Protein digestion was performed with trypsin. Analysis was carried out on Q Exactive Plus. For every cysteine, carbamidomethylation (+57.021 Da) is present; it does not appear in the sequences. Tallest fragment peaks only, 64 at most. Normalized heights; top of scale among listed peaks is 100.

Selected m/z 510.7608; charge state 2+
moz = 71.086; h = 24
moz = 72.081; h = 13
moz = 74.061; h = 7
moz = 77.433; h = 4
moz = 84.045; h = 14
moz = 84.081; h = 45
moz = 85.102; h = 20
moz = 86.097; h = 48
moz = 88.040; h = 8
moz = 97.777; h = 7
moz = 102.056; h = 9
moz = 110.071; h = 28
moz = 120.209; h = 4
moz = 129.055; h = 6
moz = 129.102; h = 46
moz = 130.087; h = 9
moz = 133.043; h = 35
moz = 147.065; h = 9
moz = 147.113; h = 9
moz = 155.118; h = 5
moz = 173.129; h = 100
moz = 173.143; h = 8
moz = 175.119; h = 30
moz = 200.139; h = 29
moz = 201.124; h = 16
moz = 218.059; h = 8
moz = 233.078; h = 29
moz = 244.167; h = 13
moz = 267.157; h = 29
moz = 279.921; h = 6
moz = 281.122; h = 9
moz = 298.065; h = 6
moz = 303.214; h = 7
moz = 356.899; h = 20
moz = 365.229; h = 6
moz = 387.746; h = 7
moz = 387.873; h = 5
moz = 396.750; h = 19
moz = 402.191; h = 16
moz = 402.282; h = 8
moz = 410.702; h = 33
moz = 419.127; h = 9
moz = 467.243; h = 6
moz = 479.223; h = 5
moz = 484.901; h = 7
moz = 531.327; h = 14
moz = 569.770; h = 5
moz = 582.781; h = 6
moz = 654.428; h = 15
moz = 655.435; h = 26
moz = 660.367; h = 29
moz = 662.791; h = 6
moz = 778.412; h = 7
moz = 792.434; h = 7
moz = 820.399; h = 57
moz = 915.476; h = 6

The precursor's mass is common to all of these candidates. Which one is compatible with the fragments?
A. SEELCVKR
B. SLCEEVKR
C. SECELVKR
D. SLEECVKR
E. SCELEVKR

B fits best. Matched b and y ions per candidate: 4 for A, 9 for B, 4 for C, 7 for D and 5 for E.

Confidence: very strong
Assigned peaks: 72.081: Imm-V | 84.045: Imm-E-H2O | 84.081: Imm-K-NH3 | 86.097: Imm-L/I | 102.056: Imm-E | 133.043: Imm-C(cam) | 173.129: a2 | 175.119: y1 | 201.124: b2 | 303.214: y2 | 402.191: y6-NH3(2+) | 402.282: y3 | 410.702: y6(2+) | 467.243: y7(2+) | 531.327: y4 | 660.367: y5 | 820.399: y6 | 915.476: y7-H2O